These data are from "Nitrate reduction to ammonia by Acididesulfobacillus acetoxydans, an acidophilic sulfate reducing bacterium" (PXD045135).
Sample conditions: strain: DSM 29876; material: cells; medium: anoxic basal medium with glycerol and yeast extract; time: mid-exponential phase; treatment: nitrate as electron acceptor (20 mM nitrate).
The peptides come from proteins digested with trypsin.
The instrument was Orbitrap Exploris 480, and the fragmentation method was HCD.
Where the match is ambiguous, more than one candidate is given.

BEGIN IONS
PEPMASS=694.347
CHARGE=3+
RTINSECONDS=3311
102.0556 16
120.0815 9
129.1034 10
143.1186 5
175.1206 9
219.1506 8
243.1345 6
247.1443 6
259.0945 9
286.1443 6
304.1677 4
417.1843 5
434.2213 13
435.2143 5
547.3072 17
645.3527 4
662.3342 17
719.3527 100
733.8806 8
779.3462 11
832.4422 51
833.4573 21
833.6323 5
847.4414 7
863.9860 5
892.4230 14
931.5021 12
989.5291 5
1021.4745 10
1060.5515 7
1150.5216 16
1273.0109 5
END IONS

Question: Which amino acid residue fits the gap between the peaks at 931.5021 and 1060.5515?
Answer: Delta = 129.0494; match: glutamate (E) (residue mass 129.0426).

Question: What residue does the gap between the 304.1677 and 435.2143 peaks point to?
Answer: Difference 131.0466, in line with methionine (M) (residue mass 131.0405).

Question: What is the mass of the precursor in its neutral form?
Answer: A neutral mass of 2080.019 Da follows from (m/z − 1.00728) × 3.

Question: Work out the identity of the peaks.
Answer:
m/z 175.1206: y1
m/z 434.2213: y3
m/z 547.3072: y4
m/z 662.3342: y5
m/z 719.3527: y6
m/z 832.4422: y7
m/z 931.5021: y8
m/z 1060.5515: y9
m/z 247.1443: b2
m/z 304.1677: b3
m/z 435.2143: b4
m/z 779.3462: b8
m/z 892.4230: b9
m/z 1021.4745: b10
m/z 1150.5216: b11
m/z 219.1506: a2
m/z 243.1345: IE internal
m/z 259.0945: EE internal
m/z 286.1443: LGD internal
m/z 417.1843: GDLM internal
m/z 102.0556: immonium E
m/z 120.0815: immonium F

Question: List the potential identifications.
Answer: VFGMGESAIEEVLGDLMQR
Probability: 0.99

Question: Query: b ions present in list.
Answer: b2, b3, b4, b8, b9, b10 and b11.

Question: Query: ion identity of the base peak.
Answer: Peak at m/z 719.3527, assigned y6: the last 6 residues (GDLMQR), charge 1+.

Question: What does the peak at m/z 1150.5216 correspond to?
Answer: m/z 1150.5216 is identified as b11, representing the first 11 residues (VFGMGESAIEE), charge 1+.

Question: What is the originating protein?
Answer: Putative competence-damage inducible protein (cinA, A0A8S0XCI5), residues 186 to 204.